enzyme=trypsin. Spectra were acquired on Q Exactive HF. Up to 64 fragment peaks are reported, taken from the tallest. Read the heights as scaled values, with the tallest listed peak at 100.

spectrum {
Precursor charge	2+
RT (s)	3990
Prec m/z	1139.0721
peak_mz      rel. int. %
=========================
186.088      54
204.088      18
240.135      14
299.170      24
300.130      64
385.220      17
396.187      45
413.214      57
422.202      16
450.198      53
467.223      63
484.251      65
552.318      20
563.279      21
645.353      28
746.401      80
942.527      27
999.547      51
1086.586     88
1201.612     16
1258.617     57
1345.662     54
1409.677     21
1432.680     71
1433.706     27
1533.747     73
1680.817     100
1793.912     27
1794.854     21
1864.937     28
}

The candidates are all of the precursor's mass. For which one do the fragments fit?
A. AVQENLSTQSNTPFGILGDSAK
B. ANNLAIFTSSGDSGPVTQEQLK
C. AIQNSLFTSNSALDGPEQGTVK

B
b and y ion matches: 1 for A, 17 for B and 1 for C.

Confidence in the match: 99%
Peak identities:
186.088	b2
299.170	NLA internal
300.130	b3
385.220	a4
396.187	b4-NH3
413.214	b4
467.223	b5-NH3
484.251	b5
645.353	y5
746.401	y6
942.527	y8
999.547	y9
1086.586	y10
1201.612	y11
1258.617	y12
1345.662	y13
1432.680	b15
1533.747	y15
1680.817	y16
1793.912	y17
1864.937	y18